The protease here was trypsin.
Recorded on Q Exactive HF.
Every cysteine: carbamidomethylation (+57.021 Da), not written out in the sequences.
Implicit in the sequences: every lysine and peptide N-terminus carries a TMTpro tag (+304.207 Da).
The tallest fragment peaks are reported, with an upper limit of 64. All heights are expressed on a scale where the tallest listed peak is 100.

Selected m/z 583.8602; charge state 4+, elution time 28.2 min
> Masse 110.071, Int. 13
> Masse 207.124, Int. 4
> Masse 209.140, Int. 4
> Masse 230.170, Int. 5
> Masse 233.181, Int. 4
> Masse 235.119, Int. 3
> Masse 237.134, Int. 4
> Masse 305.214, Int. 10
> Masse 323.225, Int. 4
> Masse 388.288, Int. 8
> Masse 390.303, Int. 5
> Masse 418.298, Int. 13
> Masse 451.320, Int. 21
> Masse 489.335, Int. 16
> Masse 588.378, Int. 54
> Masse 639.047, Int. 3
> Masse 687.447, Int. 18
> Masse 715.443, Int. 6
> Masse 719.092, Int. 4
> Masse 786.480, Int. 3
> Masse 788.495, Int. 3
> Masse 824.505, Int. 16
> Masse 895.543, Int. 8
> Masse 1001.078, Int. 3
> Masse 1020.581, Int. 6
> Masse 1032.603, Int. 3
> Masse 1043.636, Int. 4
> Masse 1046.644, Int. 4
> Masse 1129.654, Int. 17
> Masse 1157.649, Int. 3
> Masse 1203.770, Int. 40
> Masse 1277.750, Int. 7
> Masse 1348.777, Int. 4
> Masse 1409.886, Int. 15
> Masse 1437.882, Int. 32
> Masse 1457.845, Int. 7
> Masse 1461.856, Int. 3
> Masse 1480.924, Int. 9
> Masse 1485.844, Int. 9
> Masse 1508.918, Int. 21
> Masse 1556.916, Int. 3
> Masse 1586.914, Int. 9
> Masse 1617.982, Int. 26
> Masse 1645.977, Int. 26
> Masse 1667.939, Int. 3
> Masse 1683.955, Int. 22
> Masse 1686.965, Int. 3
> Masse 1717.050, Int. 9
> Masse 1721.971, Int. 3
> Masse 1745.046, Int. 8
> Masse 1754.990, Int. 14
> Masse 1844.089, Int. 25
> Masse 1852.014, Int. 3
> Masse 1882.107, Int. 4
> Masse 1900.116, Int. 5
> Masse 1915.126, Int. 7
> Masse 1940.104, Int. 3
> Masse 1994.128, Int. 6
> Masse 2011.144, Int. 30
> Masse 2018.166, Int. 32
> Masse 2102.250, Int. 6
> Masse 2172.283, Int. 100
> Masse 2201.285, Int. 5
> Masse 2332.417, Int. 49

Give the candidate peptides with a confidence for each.
IAPGAGKPHAHVHK, near certain

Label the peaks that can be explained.
m/z 451.320: y1
m/z 588.378: y2
m/z 687.447: y3
m/z 824.505: y4
m/z 895.543: y5
m/z 1032.603: y6
m/z 1129.654: y7
m/z 1844.089: y12
m/z 1915.126: y13
m/z 639.047: y13(3+)
m/z 418.298: b1
m/z 489.335: b2
m/z 1203.770: b7
m/z 1437.882: b9
m/z 1508.918: b10
m/z 1645.977: b11
m/z 1745.046: b12
m/z 1882.107: b13
m/z 390.303: a1
m/z 1409.886: a9
m/z 1480.924: a10
m/z 1617.982: a11
m/z 1717.050: a12
m/z 2332.417: prec
m/z 207.124: int PH-CO
m/z 209.140: int HV-CO
m/z 235.119: int PH
m/z 237.134: int HV
m/z 715.443: int PGAGK
m/z 110.071: imm H
m/z 305.214: tag ion

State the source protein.
Inositol polyphosphate-5-phosphatase A (Inpp5a, D3ZZX1), residues 394 to 407.

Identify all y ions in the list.
y1, y2, y3, y4, y5, y6, y7, y12 and y13.